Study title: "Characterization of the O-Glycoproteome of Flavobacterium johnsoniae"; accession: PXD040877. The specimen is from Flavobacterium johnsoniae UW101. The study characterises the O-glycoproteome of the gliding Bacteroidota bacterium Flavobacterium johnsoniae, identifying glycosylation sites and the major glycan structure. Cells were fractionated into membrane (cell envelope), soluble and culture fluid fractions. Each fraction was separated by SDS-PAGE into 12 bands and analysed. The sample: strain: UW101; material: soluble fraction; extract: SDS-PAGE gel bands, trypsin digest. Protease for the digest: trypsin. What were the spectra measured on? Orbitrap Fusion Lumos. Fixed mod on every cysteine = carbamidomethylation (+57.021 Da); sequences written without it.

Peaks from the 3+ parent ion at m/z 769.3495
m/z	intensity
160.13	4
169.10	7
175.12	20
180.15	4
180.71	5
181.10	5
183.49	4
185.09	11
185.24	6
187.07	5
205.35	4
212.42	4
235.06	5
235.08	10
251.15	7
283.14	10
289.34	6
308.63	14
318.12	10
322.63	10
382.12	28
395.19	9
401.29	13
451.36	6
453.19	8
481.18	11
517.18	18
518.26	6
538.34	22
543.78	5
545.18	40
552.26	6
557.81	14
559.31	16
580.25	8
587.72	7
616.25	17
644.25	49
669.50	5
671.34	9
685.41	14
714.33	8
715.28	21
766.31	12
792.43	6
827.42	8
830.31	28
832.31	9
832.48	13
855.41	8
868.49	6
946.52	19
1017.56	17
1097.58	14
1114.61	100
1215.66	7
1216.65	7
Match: HN(-nh3)M(ox)YVADCTTPANFFHLLR
Reliability: 75%
Competing matches: something unlisted (confidence 25%)
Observed mass: 2305.027 Da
Peaks accounted for: y1 175.12 | y3 401.29 | y4 538.34 | y5 685.41 | y6 832.48 | y7 946.52 | y8 1017.56 | y9 1114.61 | y9^2 557.81 | y10 1215.66 | b2 235.08 | b3 382.12 | b4 545.18 | b5 644.25 | b5^2 322.63 | b6 715.28 | b7 830.31 | y9-17 1097.58 | b3-64 318.12 | b4-64 481.18 | b5-64 580.25 | b7-64 766.31 | b10-18^2 587.72 | a4 517.18 | a5 616.25 | PA internal 169.10 | AD internal 187.07 | HL internal 251.15 | PAN internal 283.14 | PANFFH internal 714.33 | y10 iso1 1216.65